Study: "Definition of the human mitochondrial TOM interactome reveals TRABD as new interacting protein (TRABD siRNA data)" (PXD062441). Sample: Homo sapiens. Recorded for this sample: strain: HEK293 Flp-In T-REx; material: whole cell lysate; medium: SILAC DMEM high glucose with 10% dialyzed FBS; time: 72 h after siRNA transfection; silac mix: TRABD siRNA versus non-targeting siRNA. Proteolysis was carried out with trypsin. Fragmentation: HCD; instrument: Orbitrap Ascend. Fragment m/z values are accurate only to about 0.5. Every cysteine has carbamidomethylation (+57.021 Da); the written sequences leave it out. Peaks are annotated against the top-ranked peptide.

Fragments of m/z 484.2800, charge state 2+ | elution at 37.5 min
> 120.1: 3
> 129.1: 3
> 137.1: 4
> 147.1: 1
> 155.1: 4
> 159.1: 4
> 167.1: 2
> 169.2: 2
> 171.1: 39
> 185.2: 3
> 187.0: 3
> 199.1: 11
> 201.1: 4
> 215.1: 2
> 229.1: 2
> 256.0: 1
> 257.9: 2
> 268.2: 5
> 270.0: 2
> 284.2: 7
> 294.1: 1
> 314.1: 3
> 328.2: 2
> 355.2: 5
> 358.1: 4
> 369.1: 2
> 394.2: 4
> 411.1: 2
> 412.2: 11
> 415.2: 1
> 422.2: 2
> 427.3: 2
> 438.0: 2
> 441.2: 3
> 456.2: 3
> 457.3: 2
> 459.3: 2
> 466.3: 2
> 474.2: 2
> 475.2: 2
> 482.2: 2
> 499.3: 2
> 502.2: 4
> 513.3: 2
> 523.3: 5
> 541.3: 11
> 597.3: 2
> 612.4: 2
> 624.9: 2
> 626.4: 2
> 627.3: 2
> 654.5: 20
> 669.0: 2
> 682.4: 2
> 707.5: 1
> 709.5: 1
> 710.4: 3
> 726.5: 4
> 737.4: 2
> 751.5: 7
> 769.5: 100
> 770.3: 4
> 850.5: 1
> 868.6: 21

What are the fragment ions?
155.1 → y1
268.2 → y2
355.2 → y3
412.2 → y4
541.3 → y5
654.5 → y6
769.5 → y7
868.6 → y8
199.1 → b2
427.3 → b4
137.1 → y1-H2O
394.2 → y4-H2O
523.3 → y5-H2O
751.5 → y7-H2O
682.4 → b7-H2O
171.1 → a2
475.2 → precursor-H2O++
770.3 → y7 isotope

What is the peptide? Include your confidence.
VVDLEGSLK(+8)
Conf.: secure
Competing matches: none in contention

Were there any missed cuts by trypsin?
Zero.

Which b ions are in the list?
b2 and b4.

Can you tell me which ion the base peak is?
At m/z 769.5 the ion is y7, which denotes the last 7 residues (DLEGSLK), charge 1+.

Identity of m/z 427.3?
The identity of the m/z 427.3 peak is b4: the first 4 residues (VVDL), charge 1+.